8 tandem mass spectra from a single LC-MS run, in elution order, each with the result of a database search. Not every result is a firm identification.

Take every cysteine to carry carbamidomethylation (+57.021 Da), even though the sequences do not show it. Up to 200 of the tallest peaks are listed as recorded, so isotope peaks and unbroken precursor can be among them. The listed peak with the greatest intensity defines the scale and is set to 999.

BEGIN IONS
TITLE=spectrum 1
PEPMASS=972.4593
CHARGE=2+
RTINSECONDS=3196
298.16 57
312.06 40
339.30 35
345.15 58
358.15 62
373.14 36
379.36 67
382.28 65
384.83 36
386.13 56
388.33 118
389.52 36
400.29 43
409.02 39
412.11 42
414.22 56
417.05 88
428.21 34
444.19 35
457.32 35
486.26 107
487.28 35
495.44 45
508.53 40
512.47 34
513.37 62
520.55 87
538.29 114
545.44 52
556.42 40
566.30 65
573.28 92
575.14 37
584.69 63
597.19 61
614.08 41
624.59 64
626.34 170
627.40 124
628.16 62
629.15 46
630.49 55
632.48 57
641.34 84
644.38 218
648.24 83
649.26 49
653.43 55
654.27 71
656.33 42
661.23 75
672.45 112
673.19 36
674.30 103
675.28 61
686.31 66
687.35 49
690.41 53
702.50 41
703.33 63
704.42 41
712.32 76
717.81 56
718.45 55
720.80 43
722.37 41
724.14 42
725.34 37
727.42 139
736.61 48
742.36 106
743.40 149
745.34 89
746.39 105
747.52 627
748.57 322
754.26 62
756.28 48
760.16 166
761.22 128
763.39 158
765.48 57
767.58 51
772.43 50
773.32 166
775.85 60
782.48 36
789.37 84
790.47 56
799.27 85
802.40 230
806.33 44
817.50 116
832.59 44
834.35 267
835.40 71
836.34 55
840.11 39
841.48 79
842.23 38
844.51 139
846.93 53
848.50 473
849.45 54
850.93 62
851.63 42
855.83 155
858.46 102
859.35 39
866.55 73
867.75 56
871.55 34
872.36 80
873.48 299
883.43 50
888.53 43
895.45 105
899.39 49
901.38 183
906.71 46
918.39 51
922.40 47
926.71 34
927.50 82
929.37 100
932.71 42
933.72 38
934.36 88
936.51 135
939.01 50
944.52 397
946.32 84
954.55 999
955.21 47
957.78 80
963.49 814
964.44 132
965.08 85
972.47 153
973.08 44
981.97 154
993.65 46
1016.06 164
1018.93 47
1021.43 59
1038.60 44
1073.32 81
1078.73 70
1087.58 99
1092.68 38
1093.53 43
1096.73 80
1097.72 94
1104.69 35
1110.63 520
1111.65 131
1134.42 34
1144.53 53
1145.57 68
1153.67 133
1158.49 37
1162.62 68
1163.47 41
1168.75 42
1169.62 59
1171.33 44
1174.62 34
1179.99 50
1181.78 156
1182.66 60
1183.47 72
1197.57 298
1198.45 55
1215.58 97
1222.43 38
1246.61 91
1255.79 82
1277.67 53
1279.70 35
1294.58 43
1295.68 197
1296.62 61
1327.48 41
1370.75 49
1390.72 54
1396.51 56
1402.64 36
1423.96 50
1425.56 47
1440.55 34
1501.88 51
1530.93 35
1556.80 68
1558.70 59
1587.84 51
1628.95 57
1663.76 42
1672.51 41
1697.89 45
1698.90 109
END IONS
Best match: IDEYQNAFN[Deamidated]TPYVAAAR (prob. 99%)
PTMs: deamidation on N9 | Mass error: -1.1 ppm | Intensity explained: 24% | Order not fixed by the main ion series: I1-D2, Y4-Q5, F8-N9, Y12-V13, A16-R17
Ion assignments: 388.33: y4, 747.52: y7, 848.50: y8, 1110.63: y10, 1181.78: y11, 1295.68: y12, 858.46: y15++, 358.15: b3, 763.39: b6, 834.35: b7, 1197.57: b10, 1294.58: b11, 1556.80: b13, 1698.90: b15, 1697.89: y15-H2O, 745.34: b6-H2O, 746.39: b6-NH3, 817.50: b7-NH3, 389.52: y4 iso1, 748.57: y7 iso1, 835.40: b7 iso1, 849.45: y8 iso1, 1111.65: y10 iso1, 1182.66: y11 iso1, 1198.45: b10 iso1, 1296.62: y12 iso1

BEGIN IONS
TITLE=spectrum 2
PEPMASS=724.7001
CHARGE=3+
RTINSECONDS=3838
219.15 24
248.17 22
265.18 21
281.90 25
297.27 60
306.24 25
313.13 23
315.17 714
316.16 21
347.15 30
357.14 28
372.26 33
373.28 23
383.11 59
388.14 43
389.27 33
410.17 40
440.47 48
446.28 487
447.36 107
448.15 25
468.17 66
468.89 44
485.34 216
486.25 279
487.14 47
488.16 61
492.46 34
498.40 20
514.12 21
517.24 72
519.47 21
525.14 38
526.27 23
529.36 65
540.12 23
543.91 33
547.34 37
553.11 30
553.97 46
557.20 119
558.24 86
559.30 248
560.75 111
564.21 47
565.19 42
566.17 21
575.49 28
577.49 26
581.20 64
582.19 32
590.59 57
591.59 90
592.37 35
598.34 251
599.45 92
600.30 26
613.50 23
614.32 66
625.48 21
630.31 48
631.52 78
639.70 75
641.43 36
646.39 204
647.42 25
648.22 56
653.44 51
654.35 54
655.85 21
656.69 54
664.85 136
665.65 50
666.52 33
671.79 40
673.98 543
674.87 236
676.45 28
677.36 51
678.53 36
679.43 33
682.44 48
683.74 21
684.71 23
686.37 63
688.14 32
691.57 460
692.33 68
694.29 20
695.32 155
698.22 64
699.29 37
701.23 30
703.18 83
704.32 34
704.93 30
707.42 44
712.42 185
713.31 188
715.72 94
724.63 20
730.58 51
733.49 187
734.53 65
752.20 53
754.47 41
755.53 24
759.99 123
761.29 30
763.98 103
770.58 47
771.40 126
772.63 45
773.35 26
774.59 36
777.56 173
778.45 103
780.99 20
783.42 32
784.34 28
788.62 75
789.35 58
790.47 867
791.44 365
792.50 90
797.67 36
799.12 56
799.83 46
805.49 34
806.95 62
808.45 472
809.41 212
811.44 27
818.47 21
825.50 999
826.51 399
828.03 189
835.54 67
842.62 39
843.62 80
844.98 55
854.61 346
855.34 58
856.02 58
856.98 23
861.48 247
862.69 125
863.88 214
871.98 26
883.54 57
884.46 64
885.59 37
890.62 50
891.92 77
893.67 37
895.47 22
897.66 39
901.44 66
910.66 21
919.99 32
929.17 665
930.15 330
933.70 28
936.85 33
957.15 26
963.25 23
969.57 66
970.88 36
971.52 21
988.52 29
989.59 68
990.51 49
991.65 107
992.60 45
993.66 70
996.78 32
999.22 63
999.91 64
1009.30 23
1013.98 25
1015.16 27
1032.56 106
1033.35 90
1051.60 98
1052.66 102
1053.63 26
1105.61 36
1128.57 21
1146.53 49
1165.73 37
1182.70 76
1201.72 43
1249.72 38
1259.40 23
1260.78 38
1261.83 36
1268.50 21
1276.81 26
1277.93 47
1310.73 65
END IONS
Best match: AGLNEINLPEMQAGSSIMPAK picked at isotope +1 (prob. 80%); AGLNEIN[Deamidated]LPEMQAGSSIMPAK (prob. 5%)
Ion assignments for the first candidate: 315.17: y3, 446.28: y4, 559.30: y5, 646.39: y6, 733.49: y7, 790.47: y8, 861.48: y9, 989.59: y10, 560.75: y11++, 1249.72: y12, 673.98: y13++, 485.34: b5, 598.34: b6, 712.42: b7, 825.50: b8, 1051.60: b10, 1182.70: b11, 1310.73: b12, 691.57: b13++, 863.88: b17++, 929.17: b18++, 486.25: y10-H2O++, 664.85: y13-H2O++, 695.32: b7-NH3, 808.45: b8-NH3, 854.61: b17-H2O++, 447.36: y4 iso1, 599.45: b6 iso1, 647.42: y6 iso1, 734.53: y7 iso1, 791.44: y8 iso1, 809.41: b8-NH3 iso1, 826.51: b8 iso1, 990.51: y10 iso1

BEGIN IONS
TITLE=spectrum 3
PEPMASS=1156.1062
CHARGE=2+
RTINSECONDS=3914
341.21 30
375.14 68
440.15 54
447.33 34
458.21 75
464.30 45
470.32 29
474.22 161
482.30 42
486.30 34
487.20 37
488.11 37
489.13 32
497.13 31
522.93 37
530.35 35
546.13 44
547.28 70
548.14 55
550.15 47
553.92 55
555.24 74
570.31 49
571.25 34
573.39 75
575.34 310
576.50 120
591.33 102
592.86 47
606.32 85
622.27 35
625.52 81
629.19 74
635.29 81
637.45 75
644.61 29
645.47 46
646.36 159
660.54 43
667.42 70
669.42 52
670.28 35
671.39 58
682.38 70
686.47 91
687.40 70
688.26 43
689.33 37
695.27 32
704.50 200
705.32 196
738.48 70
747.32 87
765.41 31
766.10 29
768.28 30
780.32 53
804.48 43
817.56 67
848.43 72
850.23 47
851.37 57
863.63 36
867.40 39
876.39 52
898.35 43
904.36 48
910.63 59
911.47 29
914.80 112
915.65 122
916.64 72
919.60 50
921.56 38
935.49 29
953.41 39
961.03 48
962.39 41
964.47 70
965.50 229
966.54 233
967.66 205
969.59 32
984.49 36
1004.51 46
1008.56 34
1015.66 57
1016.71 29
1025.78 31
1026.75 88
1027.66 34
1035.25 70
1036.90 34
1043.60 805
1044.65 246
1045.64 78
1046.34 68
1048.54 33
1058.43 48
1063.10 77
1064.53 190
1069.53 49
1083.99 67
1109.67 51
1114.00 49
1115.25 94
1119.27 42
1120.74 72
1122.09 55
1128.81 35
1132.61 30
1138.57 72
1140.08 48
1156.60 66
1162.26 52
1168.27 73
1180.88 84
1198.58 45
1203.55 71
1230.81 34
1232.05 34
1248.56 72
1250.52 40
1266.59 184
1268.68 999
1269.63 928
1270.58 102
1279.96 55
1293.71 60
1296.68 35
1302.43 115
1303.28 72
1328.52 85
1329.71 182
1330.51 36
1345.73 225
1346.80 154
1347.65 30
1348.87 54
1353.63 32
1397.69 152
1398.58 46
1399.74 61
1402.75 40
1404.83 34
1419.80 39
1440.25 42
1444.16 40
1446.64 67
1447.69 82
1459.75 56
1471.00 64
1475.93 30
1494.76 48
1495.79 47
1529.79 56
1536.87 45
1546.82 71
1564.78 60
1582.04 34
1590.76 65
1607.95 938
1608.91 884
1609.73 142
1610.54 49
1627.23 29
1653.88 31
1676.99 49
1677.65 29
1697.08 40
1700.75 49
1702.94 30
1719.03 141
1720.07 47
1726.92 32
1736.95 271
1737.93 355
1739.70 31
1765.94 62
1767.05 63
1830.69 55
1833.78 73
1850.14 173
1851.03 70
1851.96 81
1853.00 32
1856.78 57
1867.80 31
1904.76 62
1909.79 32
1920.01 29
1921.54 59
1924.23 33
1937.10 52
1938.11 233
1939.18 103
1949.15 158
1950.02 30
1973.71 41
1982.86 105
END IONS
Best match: SKFVIEPLEPGFGYTVGN[Deamidated]SLR (prob. 95%)
PTMs: deamidation on N18 | Mass error: +3.6 ppm | Intensity explained: 43% | Order not fixed by the main ion series: S1-F3, P7-L8, P10-G13, G17-N18, S19-R21
Ion assignments: 547.28: y5, 646.36: y6, 747.32: y7, 910.63: y8, 1268.68: y12, 635.29: y12++, 1397.69: y13, 1607.95: y15, 1736.95: y16, 1850.14: y17, 1949.15: y18, 575.34: b5, 704.50: b6, 914.80: b8, 1043.60: b9, 1937.10: b18, 1719.03: y16-H2O, 686.47: b6-H2O, 1026.75: b9-NH3, 1920.01: b18-NH3, 1015.66: a9, 576.50: b5 iso1, 911.47: y8 iso1, 1027.66: b9-NH3 iso1, 1044.65: b9 iso1, 1269.63: y12 iso1, 1398.58: y13 iso1, 1608.91: y15 iso1, 1720.07: y16-H2O iso1, 1737.93: y16 iso1, 1851.03: y17 iso1, 1950.02: y18 iso1

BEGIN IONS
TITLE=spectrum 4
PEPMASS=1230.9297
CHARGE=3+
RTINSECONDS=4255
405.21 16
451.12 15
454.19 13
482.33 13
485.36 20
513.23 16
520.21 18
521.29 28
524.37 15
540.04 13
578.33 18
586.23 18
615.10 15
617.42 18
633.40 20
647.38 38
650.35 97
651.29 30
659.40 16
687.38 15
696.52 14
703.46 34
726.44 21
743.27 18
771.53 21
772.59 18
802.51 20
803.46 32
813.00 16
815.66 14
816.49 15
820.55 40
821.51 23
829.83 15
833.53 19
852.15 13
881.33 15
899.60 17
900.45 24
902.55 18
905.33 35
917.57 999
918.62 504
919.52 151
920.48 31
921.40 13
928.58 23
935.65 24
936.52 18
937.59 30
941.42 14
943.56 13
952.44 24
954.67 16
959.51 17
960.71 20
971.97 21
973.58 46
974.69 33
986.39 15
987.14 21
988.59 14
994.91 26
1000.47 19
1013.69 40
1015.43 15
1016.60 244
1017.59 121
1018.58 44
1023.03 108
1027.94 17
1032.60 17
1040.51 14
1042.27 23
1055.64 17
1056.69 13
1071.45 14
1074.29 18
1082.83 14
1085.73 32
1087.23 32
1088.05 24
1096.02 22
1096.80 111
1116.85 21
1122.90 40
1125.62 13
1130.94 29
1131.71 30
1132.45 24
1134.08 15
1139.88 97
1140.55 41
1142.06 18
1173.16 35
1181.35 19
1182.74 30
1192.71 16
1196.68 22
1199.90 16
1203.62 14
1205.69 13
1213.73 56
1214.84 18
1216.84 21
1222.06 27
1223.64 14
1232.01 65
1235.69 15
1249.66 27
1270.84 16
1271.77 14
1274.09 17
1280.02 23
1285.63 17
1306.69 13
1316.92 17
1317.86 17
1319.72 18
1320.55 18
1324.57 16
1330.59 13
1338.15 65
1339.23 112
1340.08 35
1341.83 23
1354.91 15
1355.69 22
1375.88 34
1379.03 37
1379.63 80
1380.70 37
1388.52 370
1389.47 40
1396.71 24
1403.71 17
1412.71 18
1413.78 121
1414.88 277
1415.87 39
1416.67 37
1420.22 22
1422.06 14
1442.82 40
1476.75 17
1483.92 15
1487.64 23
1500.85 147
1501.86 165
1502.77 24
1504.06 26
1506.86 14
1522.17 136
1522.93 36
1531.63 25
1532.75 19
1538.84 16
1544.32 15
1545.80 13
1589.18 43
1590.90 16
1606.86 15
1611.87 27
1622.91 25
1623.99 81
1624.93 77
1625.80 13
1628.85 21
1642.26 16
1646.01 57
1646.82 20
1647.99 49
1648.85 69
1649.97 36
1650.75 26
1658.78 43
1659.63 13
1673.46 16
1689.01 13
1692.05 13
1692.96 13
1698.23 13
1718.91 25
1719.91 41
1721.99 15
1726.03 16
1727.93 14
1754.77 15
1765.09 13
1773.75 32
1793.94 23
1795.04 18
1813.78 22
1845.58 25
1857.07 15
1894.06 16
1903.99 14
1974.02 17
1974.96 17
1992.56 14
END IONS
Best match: FTLN[Deamidated]ENPTNHYAQIEQAAFSPSNVVPGIGFSPDK (prob. 30%); FTLNENPTN[Deamidated]HYAQIEQAAFSPSNVVPGIGFSPDK (prob. 20%); FTLNEN[Deamidated]PTNHYAQIEQAAFSPSNVVPGIGFSPDK (prob. 20%); FTLNENPTNHYAQ[Deamidated]IEQAAFSPSNVVPGIGFSPDK (prob. 15%)
Ion assignments for the first candidate: 650.35: y6, 820.55: y8, 917.57: y9, 1016.60: y10, 1413.78: y14, 1500.85: y15, 1647.99: y16, 1718.91: y17, 987.14: b17++, 1139.88: b20++, 1338.15: b24++, 802.51: y8-H2O, 803.46: y8-NH3, 703.46: b6-NH3, 651.29: y6 iso1, 821.51: y8 iso1, 918.62: y9 iso1, 1017.59: y10 iso1, 1501.86: y15 iso1

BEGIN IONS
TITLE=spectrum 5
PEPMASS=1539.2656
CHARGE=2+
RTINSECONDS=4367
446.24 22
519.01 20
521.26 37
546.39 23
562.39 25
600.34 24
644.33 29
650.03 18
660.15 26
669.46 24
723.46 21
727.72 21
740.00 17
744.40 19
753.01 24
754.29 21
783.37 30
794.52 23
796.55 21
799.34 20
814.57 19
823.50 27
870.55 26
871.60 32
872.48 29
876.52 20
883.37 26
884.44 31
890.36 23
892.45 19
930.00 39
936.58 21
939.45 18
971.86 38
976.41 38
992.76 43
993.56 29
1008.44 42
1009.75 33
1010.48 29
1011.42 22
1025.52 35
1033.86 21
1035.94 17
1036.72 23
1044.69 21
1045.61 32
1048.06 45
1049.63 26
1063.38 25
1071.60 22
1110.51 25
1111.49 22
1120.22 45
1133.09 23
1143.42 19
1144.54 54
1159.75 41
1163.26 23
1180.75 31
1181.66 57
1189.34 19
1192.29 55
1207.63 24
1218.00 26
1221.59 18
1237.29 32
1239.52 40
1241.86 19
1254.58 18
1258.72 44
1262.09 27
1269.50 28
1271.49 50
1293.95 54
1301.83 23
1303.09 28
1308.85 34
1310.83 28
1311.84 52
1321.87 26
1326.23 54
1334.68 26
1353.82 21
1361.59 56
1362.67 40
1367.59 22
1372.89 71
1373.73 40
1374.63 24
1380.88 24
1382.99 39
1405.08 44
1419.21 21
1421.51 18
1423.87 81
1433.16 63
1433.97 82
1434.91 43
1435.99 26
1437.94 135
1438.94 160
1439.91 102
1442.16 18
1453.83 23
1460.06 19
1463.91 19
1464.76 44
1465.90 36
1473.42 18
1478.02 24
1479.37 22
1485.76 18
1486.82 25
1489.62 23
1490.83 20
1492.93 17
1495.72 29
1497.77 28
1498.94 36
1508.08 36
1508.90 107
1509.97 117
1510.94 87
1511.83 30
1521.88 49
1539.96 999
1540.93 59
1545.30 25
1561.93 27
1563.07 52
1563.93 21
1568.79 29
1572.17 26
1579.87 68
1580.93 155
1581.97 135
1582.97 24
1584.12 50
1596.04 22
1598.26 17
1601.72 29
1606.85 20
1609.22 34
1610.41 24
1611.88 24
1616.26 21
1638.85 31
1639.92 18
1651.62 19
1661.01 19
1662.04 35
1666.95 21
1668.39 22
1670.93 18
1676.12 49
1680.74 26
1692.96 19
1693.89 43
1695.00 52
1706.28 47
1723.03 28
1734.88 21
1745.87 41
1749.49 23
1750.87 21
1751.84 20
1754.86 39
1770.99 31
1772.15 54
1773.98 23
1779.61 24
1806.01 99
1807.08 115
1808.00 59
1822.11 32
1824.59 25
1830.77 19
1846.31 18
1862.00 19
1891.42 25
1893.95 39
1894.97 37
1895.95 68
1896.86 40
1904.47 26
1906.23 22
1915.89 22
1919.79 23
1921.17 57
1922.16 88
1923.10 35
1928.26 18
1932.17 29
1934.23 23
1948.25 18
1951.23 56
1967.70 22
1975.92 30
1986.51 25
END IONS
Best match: LQDYEYASADDLIAAGAEATHGGLVVALDK picked at isotope +1 (prob. 90%)
PTMs: none | Intensity explained: 14% | Order not fixed by the main ion series: L1-A7, S8-D10, A17-E18, A19-H21, G23-L24, A27-K30
Ion assignments: 446.24: y4, 644.33: y6, 814.57: y8, 871.60: y9, 1180.75: y12, 1380.88: y14, 1437.94: y15, 1508.90: y16, 1579.87: y17, 1692.96: y18, 1806.01: y19, 1921.17: y20, 883.37: b7, 1271.49: b11, 1497.77: b13, 1568.79: b14, 1254.58: b11-NH3, 1367.59: b12-NH3, 1750.87: b17-NH3, 1509.97: y16 iso1, 1751.84: b17-NH3 iso1, 1807.08: y19 iso1

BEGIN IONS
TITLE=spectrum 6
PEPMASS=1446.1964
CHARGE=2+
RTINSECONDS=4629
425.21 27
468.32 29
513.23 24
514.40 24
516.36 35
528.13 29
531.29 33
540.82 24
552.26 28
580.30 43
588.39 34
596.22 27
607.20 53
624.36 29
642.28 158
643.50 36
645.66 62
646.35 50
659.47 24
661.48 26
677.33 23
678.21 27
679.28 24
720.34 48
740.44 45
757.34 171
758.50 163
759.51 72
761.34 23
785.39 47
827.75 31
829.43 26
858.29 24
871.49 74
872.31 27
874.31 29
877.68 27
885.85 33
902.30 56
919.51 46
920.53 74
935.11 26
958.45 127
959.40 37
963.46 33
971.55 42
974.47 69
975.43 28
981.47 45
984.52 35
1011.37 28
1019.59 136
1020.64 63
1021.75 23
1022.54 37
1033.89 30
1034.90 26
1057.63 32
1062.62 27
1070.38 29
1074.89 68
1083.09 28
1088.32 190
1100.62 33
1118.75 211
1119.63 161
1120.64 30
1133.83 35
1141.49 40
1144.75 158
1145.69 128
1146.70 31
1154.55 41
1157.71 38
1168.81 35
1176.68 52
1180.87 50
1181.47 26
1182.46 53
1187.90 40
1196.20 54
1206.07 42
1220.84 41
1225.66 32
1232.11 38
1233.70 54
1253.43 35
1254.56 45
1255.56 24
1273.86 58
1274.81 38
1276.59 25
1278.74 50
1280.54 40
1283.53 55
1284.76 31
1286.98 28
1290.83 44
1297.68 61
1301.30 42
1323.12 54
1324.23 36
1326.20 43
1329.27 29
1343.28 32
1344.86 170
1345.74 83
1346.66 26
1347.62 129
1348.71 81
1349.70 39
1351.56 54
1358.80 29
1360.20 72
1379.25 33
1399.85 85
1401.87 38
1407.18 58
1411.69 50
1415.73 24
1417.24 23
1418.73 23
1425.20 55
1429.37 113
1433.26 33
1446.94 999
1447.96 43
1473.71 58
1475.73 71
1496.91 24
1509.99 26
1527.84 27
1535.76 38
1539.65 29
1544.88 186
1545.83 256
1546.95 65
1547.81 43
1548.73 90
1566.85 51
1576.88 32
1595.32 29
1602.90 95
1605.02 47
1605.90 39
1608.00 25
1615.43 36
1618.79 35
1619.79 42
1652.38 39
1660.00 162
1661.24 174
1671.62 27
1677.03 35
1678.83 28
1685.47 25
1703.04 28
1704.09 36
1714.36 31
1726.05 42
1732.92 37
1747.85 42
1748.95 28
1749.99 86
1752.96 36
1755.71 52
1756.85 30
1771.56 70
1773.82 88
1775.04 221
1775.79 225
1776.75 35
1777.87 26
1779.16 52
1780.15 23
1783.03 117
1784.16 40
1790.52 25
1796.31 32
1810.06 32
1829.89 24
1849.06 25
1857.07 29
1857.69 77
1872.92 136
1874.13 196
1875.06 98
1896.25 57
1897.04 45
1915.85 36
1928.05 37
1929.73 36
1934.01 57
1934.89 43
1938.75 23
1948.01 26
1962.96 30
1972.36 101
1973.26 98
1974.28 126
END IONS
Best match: ATGHFQN[Deamidated]YVVNDAEAEWSILELLDR (prob. 85%); ATGHFQ[Deamidated]NYVVNDAEAEWSILELLDR (prob. 10%)
PTMs: deamidation on N7 | Mass error: +0.3 ppm | Intensity explained: 28% | Order not fixed by the main ion series: A1-F5, I19-E21, L22-R25
Ion assignments for the first candidate: 516.36: y4, 871.49: y7, 958.45: y8, 1144.75: y9, 1273.86: y10, 1344.86: y11, 1473.71: y12, 1544.88: y13, 1660.00: y14, 1773.82: y15, 1872.92: y16, 1972.36: y17, 514.40: b5, 642.28: b6, 757.34: b7, 920.53: b8, 1019.59: b9, 1118.75: b10, 1347.62: b12, 1418.73: b13, 1618.79: b15, 1747.85: b16, 1934.01: b17, 624.36: b6-H2O, 1100.62: b10-H2O, 1915.85: b17-H2O, 872.31: y7 iso1, 959.40: y8 iso1, 1020.64: b9 iso1, 1119.63: b10 iso1, 1145.69: y9 iso1, 1274.81: y10 iso1, 1345.74: y11 iso1, 1348.71: b12 iso1, 1619.79: b15 iso1, 1748.95: b16 iso1, 1934.89: b17 iso1, 1973.26: y17 iso1

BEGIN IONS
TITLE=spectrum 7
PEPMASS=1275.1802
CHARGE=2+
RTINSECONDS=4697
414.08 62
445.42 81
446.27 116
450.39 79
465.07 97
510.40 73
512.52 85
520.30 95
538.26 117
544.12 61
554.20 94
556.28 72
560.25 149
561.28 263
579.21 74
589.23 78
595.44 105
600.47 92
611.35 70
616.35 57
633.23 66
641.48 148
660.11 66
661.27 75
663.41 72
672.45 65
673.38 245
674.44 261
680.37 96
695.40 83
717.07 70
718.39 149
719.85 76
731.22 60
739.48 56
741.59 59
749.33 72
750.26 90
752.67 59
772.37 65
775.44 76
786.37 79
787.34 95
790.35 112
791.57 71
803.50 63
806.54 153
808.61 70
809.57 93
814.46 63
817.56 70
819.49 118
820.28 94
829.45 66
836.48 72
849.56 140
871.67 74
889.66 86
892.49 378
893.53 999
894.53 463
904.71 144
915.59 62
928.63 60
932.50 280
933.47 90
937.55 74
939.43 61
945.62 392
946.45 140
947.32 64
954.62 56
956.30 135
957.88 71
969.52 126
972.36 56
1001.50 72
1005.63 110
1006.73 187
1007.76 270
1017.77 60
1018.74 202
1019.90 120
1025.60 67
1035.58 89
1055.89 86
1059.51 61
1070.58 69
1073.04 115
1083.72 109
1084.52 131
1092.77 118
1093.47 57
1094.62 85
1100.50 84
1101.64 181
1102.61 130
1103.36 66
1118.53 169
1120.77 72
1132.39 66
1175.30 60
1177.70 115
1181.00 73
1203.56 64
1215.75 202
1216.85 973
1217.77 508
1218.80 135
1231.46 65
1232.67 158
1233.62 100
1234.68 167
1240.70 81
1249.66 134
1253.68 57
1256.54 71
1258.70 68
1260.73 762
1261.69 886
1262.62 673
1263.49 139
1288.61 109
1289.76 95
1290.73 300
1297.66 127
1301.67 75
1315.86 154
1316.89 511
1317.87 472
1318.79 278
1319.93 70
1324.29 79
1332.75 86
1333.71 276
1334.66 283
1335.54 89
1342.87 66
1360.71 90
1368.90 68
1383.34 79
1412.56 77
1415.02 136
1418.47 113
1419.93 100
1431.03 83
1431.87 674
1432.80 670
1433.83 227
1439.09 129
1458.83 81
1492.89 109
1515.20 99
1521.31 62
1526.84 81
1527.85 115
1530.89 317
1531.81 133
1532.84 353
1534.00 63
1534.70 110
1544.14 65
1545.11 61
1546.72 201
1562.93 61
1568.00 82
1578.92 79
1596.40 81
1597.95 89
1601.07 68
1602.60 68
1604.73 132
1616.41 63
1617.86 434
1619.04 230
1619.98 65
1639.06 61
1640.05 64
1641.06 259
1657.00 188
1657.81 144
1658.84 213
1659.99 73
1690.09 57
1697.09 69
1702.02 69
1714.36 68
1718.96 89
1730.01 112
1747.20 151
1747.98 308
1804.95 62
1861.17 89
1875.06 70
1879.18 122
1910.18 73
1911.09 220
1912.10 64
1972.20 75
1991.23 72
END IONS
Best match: LGIENLYESVNTPLIGYLNN[Deamidated]AIK (prob. 70%); LGIENLYESVNTPLIGYLN[Deamidated]NAIK (prob. 25%)
Ion assignments for the first candidate: 446.27: y4, 560.25: y5, 673.38: y6, 836.48: y7, 893.53: y8, 1006.73: y9, 1216.85: y11, 1431.87: y13, 1530.89: y14, 1617.86: y15, 809.57: y15++, 1910.18: y17, 803.50: b7, 932.50: b8, 1118.53: b10, 1232.67: b11, 1333.71: b12, 1657.00: b15, 819.49: y7-NH3, 510.40: b5-NH3, 786.37: b7-NH3, 915.59: b8-NH3, 1001.50: b9-H2O, 1526.84: b14-NH3, 775.44: a7, 1101.64: b10-NH3 or y10-H2O, 894.53: y8 iso1, 933.47: b8 iso1, 1217.77: y11 iso1, 1233.62: b11 iso1, 1334.66: b12 iso1, 1432.80: y13 iso1, 1531.81: y14 iso1, 1619.04: y15 iso1, 1657.81: b15 iso1

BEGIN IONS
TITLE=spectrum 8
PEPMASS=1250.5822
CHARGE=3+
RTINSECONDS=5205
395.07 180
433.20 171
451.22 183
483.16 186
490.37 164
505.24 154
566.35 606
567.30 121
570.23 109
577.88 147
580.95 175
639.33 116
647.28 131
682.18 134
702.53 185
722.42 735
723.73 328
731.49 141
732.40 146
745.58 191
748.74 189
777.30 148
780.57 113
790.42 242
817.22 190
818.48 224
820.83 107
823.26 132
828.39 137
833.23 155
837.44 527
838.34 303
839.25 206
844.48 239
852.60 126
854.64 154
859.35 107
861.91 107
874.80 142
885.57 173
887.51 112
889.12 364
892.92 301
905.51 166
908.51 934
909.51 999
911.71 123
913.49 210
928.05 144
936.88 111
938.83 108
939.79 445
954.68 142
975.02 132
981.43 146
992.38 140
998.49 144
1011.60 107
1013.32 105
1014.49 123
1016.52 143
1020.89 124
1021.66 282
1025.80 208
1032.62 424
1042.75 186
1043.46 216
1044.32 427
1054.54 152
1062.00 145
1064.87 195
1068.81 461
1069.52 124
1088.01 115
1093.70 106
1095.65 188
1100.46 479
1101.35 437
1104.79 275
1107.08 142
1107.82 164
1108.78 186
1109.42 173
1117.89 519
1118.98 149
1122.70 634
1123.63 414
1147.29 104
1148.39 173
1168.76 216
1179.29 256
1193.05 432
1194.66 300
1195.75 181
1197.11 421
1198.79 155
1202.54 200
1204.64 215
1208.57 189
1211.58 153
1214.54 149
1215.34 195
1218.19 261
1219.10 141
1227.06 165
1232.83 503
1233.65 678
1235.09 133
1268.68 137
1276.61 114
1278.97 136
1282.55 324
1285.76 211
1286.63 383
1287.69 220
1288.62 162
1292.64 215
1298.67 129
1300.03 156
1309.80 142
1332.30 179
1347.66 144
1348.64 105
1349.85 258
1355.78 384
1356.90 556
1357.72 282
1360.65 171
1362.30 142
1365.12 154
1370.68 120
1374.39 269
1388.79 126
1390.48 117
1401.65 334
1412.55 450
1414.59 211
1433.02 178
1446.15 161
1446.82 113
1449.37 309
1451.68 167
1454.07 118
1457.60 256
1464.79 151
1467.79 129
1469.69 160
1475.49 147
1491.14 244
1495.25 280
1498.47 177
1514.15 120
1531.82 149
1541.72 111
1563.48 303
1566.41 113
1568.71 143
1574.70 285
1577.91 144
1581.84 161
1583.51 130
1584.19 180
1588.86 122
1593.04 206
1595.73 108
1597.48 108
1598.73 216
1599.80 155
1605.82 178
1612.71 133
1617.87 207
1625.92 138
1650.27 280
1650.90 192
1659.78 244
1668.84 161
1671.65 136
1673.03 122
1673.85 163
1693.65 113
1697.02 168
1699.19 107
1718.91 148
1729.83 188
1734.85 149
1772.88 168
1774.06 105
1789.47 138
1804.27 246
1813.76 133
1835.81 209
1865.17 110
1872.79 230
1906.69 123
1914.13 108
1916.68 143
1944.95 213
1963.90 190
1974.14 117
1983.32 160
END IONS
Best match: WNSISISGYHMQEAGATADIEMAYTLADGVDYIR picked at isotope +1 (prob. 60%); WN[Deamidated]SISISGYHMQEAGATADIEMAYTLADGVDYIR (prob. 15%); WNSISISGYHMQ[Deamidated]EAGATADIEMAYTLADGVDYIR (prob. 10%)
Ion assignments for the first candidate: 566.35: y4, 722.42: y6, 837.44: y7, 908.51: y8, 1021.66: y9, 1122.70: y10, 1285.76: y11, 1356.90: y12, 1729.83: y15, 1044.32: y19++, 1108.78: y21++, 1276.61: b11, 1197.11: b22++, 1232.83: b23++, 1268.68: y11-NH3, 828.39: b8-NH3, 1355.78: b25-H2O++, 567.30: y4 iso1, 838.34: y7 iso1, 1123.63: y10 iso1, 1357.72: y12 iso1

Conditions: Taxon: Cutibacterium granulosum DSM 20700. The digestion used trypsin. The fragmentation method was CID, and the measurements were made on Orbitrap Fusion Lumos. The fragment scans are low resolution (about ±0.5 m/z).